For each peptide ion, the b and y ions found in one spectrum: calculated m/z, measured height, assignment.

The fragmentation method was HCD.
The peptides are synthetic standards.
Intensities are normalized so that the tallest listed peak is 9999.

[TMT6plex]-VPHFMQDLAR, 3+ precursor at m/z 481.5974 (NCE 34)
BEGIN PEAKS
175.119,1500 y1
246.156,400 y2
282.179,9999 b3++
329.239,7699 b1
355.713,3401 b4++
359.240,3100 y3
367.187,100 y6++
421.233,600 b5++
426.291,3798 b2
440.721,100 y7++
474.267,1999 y4
485.263,500 b6++
509.250,300 y8++
542.776,1600 b7++
557.777,500 y9++
563.350,6401 b3
602.326,4499 y5
710.419,300 b4
733.366,5898 y6
880.435,3100 y7
1017.493,100 y8
END PEAKS

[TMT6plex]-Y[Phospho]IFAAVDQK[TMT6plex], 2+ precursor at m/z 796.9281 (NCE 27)
BEGIN PEAKS
376.276,1800 y1
473.200,1700 b1
504.334,9999 y2
586.284,1700 b2
619.361,1999 y3
718.430,1100 y4
733.352,1400 b3
789.467,1899 y5
804.389,1700 b4
860.504,1500 y6
875.427,1500 b5
974.495,1200 b6
1007.572,1300 y7
1089.522,5698 b7
1120.656,800 y8
1217.581,500 b8
END PEAKS

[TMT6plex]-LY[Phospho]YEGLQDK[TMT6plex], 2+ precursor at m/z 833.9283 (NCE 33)
BEGIN PEAKS
343.254,2900 b1
376.276,9999 y1
491.303,1600 y2
586.284,1600 b2
619.361,2400 y3
732.445,600 y4
749.347,1100 b3
789.467,3100 y5
878.390,2400 b4
918.509,1000 y6
935.411,700 b5
1048.495,1200 b6
1081.573,1300 y7
1176.554,900 b7
1291.581,4199 b8
1324.602,1200 y8
END PEAKS

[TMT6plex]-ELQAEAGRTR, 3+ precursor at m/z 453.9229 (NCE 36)
BEGIN PEAKS
175.119,7597 y1
276.167,1200 y2
280.667,9999 y5++
345.188,400 y6++
359.213,4399 b1
380.707,800 y7++
444.736,800 y8++
472.297,4799 b2
501.278,3601 y9++
542.801,800 b8++
560.326,1600 y5
593.325,1600 b9++
600.355,5600 b3
671.393,3601 b4
689.369,800 y6
760.406,800 y7
800.435,2400 b5
888.465,400 y8
END PEAKS

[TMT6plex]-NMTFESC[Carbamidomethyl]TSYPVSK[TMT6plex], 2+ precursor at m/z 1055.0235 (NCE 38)
BEGIN PEAKS
344.213,5297 b1
376.276,3701 y1
463.308,5297 y2
475.254,3300 b2
562.376,400 y3
576.301,3999 b3
659.429,9999 y4
723.370,2199 b4
822.492,1300 y5
852.412,3000 b5
909.524,1000 y6
939.444,1600 b6
1010.572,700 y7
1099.475,800 b7
1170.603,400 y8
1200.523,500 b8
1257.635,400 y9
1287.555,1100 b9
1386.677,200 y10
1450.618,300 b10
END PEAKS

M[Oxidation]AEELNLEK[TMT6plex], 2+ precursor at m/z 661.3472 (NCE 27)
BEGIN PEAKS
219.080,4699 b2
348.122,3999 b3
376.276,6000 y1
477.165,4199 b4
505.318,9301 y2
552.311,300 y7++
590.249,2199 b5
618.402,5000 y3
704.292,1200 b6
732.445,9999 y4
817.376,1400 b7
845.529,3999 y5
946.419,300 b8
974.572,3200 y6
1103.615,1300 y7
END PEAKS